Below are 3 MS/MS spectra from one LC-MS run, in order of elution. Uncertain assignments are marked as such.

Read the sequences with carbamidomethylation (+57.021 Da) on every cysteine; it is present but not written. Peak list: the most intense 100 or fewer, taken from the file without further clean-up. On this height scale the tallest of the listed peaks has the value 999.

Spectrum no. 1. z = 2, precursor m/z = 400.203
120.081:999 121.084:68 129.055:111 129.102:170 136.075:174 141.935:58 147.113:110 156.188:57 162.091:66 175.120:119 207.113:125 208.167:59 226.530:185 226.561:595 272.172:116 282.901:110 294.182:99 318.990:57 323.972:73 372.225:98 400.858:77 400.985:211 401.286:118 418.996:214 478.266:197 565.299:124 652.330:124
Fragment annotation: 120.081 -> imm. F, 478.266 -> y4, 129.102 -> y1-18, 207.113 -> a2, 652.330 -> y6, 565.299 -> y5, 147.113 -> y1, 294.182 -> y2, 121.084 -> imm. F M+1
Best candidate: FSSPSFK
Probability correct: 90%
Other candidates: none found
Calculated monoisotopic mass: 798.3912 Da
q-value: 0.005
Order not fixed by the main ion series: P4-S5

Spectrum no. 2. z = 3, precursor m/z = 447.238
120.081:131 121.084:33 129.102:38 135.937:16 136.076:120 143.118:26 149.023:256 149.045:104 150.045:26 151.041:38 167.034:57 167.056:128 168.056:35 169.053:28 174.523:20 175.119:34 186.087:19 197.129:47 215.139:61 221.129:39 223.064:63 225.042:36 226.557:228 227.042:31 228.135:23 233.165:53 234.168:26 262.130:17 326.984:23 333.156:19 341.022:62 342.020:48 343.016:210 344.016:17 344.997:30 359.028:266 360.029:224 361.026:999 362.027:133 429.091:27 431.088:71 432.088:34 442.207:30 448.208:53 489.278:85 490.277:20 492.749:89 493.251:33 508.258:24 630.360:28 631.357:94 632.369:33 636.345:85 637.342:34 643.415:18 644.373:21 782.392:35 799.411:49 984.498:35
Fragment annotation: 120.081 -> imm. F, 136.076 -> imm. Y, 492.749 -> y9^2, 636.345 -> y5, 489.278 -> y4, 215.139 -> a2, 799.411 -> y6, 129.102 -> y1-18, 984.498 -> y9, 493.251 -> y9^2 M+1, 121.084 -> imm. F M+1
Best candidate: ELIGGAYFGERK
Probability correct: 75%
Other candidates: none found

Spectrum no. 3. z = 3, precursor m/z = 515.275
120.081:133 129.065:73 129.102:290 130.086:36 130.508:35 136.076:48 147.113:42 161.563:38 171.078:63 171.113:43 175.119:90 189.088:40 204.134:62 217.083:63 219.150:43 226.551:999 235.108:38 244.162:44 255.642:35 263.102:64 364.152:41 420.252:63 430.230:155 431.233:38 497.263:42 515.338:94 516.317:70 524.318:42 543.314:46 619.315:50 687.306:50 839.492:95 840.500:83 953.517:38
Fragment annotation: -
Best candidate: unassigned

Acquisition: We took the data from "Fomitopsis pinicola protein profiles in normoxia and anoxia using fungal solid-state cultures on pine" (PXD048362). Taxon: Fomitopsis pinicola. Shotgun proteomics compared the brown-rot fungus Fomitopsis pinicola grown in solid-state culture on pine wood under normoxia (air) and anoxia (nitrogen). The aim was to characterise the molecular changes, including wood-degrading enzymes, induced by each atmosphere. Cleavage enzyme: trypsin. Spectra from Orbitrap Exploris 480.